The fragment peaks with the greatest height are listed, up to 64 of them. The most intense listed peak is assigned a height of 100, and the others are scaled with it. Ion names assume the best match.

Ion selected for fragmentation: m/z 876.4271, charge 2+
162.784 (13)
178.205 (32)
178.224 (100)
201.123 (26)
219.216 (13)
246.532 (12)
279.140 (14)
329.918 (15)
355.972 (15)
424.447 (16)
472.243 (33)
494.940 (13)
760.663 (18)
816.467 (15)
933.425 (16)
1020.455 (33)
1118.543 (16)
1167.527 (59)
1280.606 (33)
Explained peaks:
y(7) 933.425
y(8) +S 1020.455
y(9) +F 1167.527
y(10) +L 1280.606
b(5) 472.243
a(2) 201.123
Peptide call: DITAALFSK(+114.04)NDGEEK [75%]; else DITAALFSKNDGEEK(+114.04) [15%]
The peaks do not settle the modification site.
Measured neutral mass: 1750.840 Da

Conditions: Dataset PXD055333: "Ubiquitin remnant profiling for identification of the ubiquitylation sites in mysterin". The specimen is from Homo sapiens. Recorded for this sample: strain: HEK293T; material: cells; genotype: mysterin wild type overexpression; extract: K-ε-GG ubiquitin remnant peptide enrichment. Proteins were subjected to digestion with trypsin. Which instrument and fragmentation? Orbitrap Fusion Lumos and HCD.